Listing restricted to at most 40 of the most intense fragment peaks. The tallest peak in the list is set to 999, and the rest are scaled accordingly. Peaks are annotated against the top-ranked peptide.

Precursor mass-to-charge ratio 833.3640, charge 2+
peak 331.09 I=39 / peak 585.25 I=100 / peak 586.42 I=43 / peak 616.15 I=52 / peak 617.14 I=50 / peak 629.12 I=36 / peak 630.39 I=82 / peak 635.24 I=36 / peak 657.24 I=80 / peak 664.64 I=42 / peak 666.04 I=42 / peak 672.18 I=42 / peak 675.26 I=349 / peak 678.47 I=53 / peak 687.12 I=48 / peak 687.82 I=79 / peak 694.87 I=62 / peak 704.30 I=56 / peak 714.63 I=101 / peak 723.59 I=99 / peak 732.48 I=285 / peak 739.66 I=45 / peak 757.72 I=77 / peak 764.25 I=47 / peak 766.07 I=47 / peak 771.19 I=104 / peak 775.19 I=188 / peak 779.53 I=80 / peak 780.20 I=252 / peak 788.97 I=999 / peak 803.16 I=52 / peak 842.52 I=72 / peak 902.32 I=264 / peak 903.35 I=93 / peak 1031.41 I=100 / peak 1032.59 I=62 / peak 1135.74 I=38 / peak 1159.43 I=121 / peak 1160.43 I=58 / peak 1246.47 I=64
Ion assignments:
635.24	y6
764.25	y7
675.26	y12 2+
672.18	b6
803.16	b7
902.32	b8
1031.41	b9
1159.43	b10
1246.47	b11
788.97	b14 2+
775.19	a7
732.48	y13 2+ or b13 2+
903.35	b8 isotope
1032.59	b9 isotope
1160.43	b10 isotope
Match: DSDPRTMVEQSC(cam)GIA
Match probability: 99%
Modified residues: carbamidomethylation on C12 | Molecular formula: C65H108N20O27S2 | Error: +0.0 ppm | Intensity explained: 61% | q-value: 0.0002 | Species: Schizosaccharomyces pombe | Order taken from the database: D1-D3, P4-T6, C12-I14

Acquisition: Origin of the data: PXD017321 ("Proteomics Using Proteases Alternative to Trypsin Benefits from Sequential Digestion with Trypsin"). Material from Schizosaccharomyces pombe OY26 was analysed. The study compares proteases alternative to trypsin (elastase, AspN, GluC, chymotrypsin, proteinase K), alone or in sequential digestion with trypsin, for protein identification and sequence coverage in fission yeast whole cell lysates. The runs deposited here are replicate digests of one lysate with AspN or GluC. Experimental condition: strain: oy26; material: whole cell lysate; extract: in-gel digest with AspN. Proteins were proteolysed with Asp-N. The peptide ions were fragmented by CID; the mass spectrometer was LTQ Orbitrap Elite. The fragment scans are low resolution (about ±0.5 m/z).